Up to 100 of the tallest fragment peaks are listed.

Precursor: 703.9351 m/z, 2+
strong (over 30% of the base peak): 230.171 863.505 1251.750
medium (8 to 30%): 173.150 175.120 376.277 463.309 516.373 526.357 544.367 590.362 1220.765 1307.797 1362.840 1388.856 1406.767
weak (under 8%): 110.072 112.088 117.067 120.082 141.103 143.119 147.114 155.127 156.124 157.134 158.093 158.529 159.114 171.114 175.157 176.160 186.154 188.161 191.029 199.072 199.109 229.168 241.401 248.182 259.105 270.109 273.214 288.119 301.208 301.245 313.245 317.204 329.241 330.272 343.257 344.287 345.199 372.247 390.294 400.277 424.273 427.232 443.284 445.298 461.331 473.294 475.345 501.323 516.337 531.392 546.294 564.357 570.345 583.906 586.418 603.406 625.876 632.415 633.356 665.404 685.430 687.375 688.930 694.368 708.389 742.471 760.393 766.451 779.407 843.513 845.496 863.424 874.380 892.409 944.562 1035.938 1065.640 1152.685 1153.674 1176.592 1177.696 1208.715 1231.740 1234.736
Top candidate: VSK[TMT6plex]PTTTSK[TMT6plex] (confident)
PTMs: a TMT 6/10/11-plex tag on K3 and a TMT 6/10/11-plex tag on K9
Formula: C56[13C]8H113N13[15N]2O19
Calculated monoisotopic mass: 1405.8546 Da
Precursor mass error: +0.7 ppm
Stretches of unproven order: none
Peaks accounted for: tag ion at 230.171, y6 at 863.505, b3 at 544.367, y8 at 1307.797, y7 at 1220.765, y1 at 376.277, a3 at 516.373, y2 at 463.309, b3-H2O at 526.357, y3 at 564.357, y4 at 665.404, b6 at 843.513, y5 at 766.451, y2-H2O at 445.298, b5 at 742.471, y6-H2O at 845.496, a2 at 159.114, b7 at 944.562

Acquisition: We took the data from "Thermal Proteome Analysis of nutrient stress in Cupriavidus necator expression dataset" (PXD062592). Species: Cupriavidus necator H16. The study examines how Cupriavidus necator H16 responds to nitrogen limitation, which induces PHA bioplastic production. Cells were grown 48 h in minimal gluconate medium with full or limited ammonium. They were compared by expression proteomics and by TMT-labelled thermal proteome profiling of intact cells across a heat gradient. Peptides were produced with trypsin as the protease. Instrument used: Q Exactive. Where isotope peaks gave a fragment's charge, it was converted to its singly charged m/z.